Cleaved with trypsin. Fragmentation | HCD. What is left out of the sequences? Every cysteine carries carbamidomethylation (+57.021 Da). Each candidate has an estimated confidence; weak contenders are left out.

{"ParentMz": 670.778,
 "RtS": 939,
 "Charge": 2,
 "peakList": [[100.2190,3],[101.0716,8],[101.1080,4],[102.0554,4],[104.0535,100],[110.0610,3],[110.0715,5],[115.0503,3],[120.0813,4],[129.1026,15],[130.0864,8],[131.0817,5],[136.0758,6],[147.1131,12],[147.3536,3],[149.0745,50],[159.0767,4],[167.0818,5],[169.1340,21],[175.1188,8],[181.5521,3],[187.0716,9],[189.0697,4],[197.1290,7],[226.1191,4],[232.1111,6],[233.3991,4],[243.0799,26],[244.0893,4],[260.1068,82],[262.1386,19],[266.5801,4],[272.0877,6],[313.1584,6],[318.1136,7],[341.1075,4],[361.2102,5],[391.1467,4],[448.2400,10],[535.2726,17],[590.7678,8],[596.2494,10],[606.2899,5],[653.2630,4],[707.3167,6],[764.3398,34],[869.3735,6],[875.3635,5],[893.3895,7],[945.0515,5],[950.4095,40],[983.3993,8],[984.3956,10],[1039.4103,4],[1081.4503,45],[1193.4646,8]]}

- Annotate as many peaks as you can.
  immonium Q 101.07, immonium K 101.11, immonium E 102.06, immonium M 104.05, GG internal 115.05, y1-H2O+ 129.10, y1-NH3+ 130.09, y1+ 147.11, GE-CO internal 159.08, GE internal 187.07, MG internal 189.07, a2+ 232.11, b2-NH3+ 243.08, b2+ 260.11, y2+ 262.14, MGE internal 318.11, y3+ 361.21, b3+ 391.15, y4+ 448.24, y5+ 535.27, y12-H2O++ 596.25, y7+ 707.32, y8+ 764.34, y9-H2O+ 875.36, y9+ 893.39, y10+ 950.41, y11+ 1081.45

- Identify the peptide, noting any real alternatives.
    MQMGEGGDSSVDK | 99%

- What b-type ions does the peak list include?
  b2 and b3.

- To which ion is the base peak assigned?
  m/z 104.0535: immonium M, the immonium ion of methionine.